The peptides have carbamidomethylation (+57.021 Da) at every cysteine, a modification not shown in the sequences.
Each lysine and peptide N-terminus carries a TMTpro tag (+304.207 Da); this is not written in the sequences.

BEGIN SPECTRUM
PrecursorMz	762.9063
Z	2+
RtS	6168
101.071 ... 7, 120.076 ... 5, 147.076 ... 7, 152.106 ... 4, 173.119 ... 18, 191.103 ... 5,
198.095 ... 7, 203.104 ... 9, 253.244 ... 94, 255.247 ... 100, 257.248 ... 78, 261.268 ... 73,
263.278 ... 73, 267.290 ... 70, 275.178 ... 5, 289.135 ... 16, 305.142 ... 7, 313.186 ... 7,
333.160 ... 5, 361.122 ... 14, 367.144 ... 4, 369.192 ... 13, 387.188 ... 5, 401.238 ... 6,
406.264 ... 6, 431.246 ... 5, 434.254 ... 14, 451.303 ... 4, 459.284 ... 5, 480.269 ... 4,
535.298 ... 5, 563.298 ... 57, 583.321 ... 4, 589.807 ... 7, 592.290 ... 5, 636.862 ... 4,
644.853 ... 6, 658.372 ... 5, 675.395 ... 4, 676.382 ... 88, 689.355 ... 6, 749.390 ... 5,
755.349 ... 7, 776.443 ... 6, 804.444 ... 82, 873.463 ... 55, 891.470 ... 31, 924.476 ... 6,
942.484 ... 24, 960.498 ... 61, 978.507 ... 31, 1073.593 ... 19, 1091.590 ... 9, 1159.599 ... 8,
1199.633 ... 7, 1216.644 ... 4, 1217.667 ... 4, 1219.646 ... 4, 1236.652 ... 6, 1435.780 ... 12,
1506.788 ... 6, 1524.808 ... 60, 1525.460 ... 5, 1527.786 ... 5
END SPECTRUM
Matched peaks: 191.10 (y2), 434.25 (b1), 563.30 (b2), 676.38 (b3), 804.44 (b4), 891.47 (b5), 978.51 (b6), 1091.59 (b7), 1435.78 (b11), 658.37 (b3-H2O), 873.46 (b5-H2O), 960.50 (b6-H2O), 1073.59 (b7-H2O), 406.26 (a1), 535.30 (a2), 776.44 (a4), 1524.81 (precursor), 101.07 (Q immonium)
Best hit: EEIQSSISGVTA
Match confidence: very high
Mods: only the fixed ones | Molecular formula: C58[13C]7H110N14[15N]2O25 | Calculated monoisotopic mass: 1523.8004 Da | Intensity explained: 42% | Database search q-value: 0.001 | Measured neutral mass: 1523.798 Da | Order not fixed by the main ion series: S8-V10

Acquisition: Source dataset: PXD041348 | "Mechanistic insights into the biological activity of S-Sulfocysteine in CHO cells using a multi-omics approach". Species: Cricetulus griseus. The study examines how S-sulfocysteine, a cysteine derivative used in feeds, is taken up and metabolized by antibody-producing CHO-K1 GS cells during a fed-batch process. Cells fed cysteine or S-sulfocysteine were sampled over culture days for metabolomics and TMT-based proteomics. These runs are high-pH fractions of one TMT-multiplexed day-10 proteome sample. Sample details: run type: fraction series; strain: CHO-K1 GS; material: cells; extract: tryptic peptides, high pH reversed-phase fraction; fraction: fraction 1. Proteins were subjected to digestion with trypsin. Instrument: timsTOF Pro.